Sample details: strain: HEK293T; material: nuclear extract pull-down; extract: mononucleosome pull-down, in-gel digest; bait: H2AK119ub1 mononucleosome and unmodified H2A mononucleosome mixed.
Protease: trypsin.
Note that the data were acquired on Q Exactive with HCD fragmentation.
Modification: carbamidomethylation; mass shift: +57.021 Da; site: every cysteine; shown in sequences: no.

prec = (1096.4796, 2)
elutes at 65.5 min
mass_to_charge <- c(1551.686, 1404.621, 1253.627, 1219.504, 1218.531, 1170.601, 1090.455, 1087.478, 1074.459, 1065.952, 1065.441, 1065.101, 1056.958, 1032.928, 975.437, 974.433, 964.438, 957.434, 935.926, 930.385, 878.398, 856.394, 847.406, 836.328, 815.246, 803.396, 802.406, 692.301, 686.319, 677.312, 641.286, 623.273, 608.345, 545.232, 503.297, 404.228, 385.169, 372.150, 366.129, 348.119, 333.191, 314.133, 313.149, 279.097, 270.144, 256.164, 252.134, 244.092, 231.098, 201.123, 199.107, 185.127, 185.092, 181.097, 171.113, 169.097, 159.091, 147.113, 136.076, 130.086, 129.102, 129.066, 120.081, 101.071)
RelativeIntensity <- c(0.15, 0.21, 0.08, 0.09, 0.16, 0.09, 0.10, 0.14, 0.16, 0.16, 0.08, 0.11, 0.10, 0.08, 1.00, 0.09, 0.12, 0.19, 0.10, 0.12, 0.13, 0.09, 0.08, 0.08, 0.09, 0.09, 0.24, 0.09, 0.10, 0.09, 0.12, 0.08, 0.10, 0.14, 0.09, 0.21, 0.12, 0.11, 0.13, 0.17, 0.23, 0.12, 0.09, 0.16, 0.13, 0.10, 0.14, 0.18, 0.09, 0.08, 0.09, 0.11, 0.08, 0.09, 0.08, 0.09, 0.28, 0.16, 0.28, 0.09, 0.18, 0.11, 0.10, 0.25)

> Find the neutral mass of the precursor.
With 1.00728 as the proton mass, (m/z − 1.00728) × 2 = 2190.945 Da.

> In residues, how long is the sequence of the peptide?
19 amino acid residues.

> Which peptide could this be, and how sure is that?
GAQDPTAFSVQDPWFCEAR[Label:13C(6)15N(4)] (probable, 90%)

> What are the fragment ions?
| m/z | ion |
|---|---|
| 101.07 | a(2) |
| 120.08 | Imm-F |
| 129.07 | b(2) |
| 159.09 | Imm-W |
| 185.13 | y(1) |
| 252.13 | int PTA-H2O |
| 256.16 | y(2) |
| 270.14 | int PTA |
| 314.13 | int DPT |
| 372.15 | b(4) |
| 385.17 | int DPTA |
| 545.23 | y(4) |
| 623.27 | b(7)-H2O |
| 641.29 | b(7) |
| 692.30 | y(5) |
| 878.40 | y(6) |
| 957.43 | b(10)-NH3 |
| 975.44 | y(7) |
| 1087.48 | p-H2O^2 |
| 1090.46 | y(8) |
| 1218.53 | y(9) |
| 1404.62 | y(11) |
| 1551.69 | y(12) |

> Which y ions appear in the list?
y1, y2, y4, y5, y6, y7, y8, y9, y11 and y12.

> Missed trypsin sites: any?
No, none.

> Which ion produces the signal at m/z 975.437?
The ion y(7) gives the peak at m/z 975.437; it corresponds to the last 7 residues (PWFCEAR), charge 1+.